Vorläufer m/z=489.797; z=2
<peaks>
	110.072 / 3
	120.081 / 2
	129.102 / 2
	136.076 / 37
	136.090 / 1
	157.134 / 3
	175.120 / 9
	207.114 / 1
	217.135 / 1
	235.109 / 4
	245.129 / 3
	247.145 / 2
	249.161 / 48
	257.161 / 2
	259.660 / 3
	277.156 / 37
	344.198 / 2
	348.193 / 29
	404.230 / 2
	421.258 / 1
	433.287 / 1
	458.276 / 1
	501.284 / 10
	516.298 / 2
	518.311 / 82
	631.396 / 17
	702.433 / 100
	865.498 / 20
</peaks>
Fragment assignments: 175.120 [y1 +R], 421.258 [y3 +FV], 518.311 [y4 +P], 259.660 [y4^2], 631.396 [y5 +I], 702.433 [y6 +A], 865.498 [y7 +Y], 277.156 [b2 +LY], 348.193 [b3 +A], 257.161 [y2-17], 404.230 [y3-17], 501.284 [y4-17], 249.161 [a2], 207.114 [int(YA-28)], 217.135 [int(PF-28)], 235.109 [int(YA)], 245.129 [int(PF)], 247.145 [int(FV)], 344.198 [int(PFV)], 120.081 [immonium F], 136.076 [immonium Y]
Interpretation: LYAIPFVR, probability 0.99
Modified residues: none
Chemical formula: C49H75N11O10
Intensity explained: 97%
Bonds covered: 6 of 7
Protein's organism: Nitratidesulfovibrio vulgaris
Neutral mass: 977.579 Da

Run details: The study's record names Nitratidesulfovibrio vulgaris str. Hildenborough and Methanococcus maripaludis S2. Recorded for this sample: material: whole cells; medium: CCMA medium, anaerobic, 37 °C; time: stationary phase. Digested with trypsin. Instrument: Orbitrap Exploris 480, HCD.